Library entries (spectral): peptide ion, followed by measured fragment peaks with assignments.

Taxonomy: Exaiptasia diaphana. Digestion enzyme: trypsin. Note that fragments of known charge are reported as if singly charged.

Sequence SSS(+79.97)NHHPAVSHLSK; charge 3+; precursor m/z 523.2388
x=1451.714 y=100
x=1295.661 y=86 "y12-H3PO4"
x=1567.699 y=75 "prec"
x=838.479 y=72 "y8"
x=1323.656 y=49
x=1469.730 y=36
x=129.066 y=24
x=1434.698 y=19
x=1226.639 y=18 "y11"
x=1364.678 y=17
x=234.145 y=15 "y2"
x=129.102 y=11 "y1-H2O"
x=571.316 y=10 "y5"
x=301.059 y=10
x=670.388 y=9 "y6"
x=126.032 y=8
x=110.071 y=8 "imm(H)"
x=226.083 y=8
x=639.822 y=6
x=147.077 y=6 "a2"
x=147.113 y=6 "y1"
x=614.239 y=6
x=491.522 y=5
x=461.569 y=5
x=730.229 y=5 "b6"
x=655.316 y=5
x=697.323 y=4 "y12(2+)"
x=175.118 y=4
x=486.183 y=4
x=175.071 y=4 "b2"
x=674.828 y=4
x=741.422 y=4 "y7"
x=349.128 y=4
x=593.794 y=4
x=499.838 y=4
x=426.556 y=4
x=313.642 y=4
x=517.228 y=4
x=252.063 y=3
x=428.456 y=3
Assignment confidence: strong, 95%